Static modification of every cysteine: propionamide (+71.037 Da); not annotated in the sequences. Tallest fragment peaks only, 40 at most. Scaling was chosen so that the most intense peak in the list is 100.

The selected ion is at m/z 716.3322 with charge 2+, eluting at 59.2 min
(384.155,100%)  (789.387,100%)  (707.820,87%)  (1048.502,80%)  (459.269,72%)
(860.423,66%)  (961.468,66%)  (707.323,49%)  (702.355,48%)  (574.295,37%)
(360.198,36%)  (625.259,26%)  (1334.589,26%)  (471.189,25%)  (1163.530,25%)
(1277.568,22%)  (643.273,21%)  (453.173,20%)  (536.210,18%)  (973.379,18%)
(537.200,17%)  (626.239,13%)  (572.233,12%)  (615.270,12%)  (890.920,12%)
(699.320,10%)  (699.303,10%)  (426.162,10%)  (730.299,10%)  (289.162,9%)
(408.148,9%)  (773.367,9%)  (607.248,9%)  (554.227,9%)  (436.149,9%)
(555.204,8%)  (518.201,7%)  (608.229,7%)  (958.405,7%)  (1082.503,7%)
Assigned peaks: 289.162 y2, 360.198 y3, 384.155 b4, 453.173 b5-H2O, 459.269 y4, 471.189 b5, 554.227 b6-H2O, 555.204 b6-NH3, 572.233 b6, 574.295 y5, 615.270 a7, 625.259 b7-H2O, 626.239 b7-NH3, 643.273 b7, 702.355 y6, 707.323 precursor-H2O^2+, 707.820 precursor-NH3^2+, 730.299 b8, 789.387 y7, 860.423 y8, 961.468 y9, 973.379 b10, 1048.502 y10, 1163.530 y11, 1277.568 y12, 1334.589 y13
Candidates, best first: {"PGNDSTASQDVANR": "high"}
Chemical formula: C55H90N20O25
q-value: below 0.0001
Taxon: Homo sapiens

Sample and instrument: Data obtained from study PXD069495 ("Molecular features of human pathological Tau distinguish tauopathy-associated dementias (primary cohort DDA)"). Material from Homo sapiens was analysed. Conditions of this sample: material: cerebral cortex; clinical group: Alzheimer disease; extract: sarkosyl-insoluble fraction. Enzymatic digestion was performed using trypsin. What were the spectra measured on? timsTOF Pro.